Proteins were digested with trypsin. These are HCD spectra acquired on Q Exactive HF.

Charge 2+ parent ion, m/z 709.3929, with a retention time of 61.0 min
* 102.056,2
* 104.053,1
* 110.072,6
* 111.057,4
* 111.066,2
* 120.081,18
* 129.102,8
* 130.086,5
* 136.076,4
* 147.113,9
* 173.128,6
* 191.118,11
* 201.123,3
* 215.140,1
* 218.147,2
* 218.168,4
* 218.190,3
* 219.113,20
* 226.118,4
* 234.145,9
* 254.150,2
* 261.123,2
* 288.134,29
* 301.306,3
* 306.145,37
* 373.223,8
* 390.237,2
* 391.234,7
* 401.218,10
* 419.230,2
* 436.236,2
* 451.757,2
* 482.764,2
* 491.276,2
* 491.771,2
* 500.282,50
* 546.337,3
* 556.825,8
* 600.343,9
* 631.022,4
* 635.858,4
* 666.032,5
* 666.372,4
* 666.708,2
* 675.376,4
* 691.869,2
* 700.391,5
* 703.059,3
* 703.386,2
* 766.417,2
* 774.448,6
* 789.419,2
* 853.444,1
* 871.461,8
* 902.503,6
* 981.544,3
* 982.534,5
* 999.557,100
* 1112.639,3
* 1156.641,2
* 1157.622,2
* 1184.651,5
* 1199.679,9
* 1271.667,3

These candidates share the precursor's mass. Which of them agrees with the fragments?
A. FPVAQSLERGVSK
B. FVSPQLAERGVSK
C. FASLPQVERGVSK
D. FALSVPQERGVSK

Answer: C
b and y ion matches: 8 for A, 8 for B, 20 for C and 14 for D.

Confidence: 99%
Fragment ions:
- 102.06: imm. E
- 120.08: imm. F
- 129.10: y1-H2O
- 130.09: y1-NH3
- 147.11: y1
- 173.13: int. SL-CO
- 191.12: a2
- 201.12: int. SL
- 219.11: b2
- 226.12: int. PQ
- 234.15: y2
- 288.13: b3-H2O
- 306.15: b3
- 390.24: y4
- 391.23: a4
- 401.22: b4-H2O
- 419.23: b4
- 451.76: y8 2+
- 491.28: y9-H2O 2+
- 491.77: y9-NH3 2+
- 500.28: y9 2+
- 546.34: y5
- 556.83: y10 2+
- 600.34: y11 2+
- 635.86: y12 2+
- 675.38: y6
- 700.39: parent-H2O 2+
- 774.45: y7
- 902.50: y8
- 981.54: y9-H2O
- 982.53: y9-NH3
- 999.56: y9
- 1112.64: y10
- 1156.64: a11
- 1184.65: b11
- 1199.68: y11
- 1271.67: b12